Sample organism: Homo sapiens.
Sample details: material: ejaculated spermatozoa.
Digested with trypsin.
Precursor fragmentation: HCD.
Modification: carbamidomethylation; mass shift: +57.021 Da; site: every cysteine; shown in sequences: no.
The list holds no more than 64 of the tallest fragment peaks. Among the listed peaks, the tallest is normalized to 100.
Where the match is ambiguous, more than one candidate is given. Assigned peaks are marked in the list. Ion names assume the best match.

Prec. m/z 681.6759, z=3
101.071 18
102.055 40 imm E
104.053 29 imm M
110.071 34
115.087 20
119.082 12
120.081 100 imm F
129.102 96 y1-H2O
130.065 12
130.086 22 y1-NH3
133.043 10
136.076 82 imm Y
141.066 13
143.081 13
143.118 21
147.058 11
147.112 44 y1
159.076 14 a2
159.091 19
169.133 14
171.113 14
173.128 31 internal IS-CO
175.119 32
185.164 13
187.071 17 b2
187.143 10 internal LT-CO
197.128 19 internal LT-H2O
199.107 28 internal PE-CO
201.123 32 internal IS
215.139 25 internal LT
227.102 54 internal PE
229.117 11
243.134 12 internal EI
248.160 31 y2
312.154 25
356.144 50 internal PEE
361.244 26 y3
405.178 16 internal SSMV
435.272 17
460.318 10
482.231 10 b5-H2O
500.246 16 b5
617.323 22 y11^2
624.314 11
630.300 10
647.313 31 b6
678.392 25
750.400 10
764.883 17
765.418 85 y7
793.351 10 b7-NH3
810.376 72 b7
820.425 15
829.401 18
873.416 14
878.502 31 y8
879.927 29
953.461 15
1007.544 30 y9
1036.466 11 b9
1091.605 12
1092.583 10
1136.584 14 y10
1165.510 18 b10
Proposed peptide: GENKAFYPEEISSMVLTK (very strong)
Mods: none | Elemental formula: C91H143N21O30S | Bond coverage: 11 of 17 | Protein match: Heat shock 70 kDa protein 1-like (HSPA1L, P34931) | Protein positions: 111-128 | Measured neutral mass: 2042.006 Da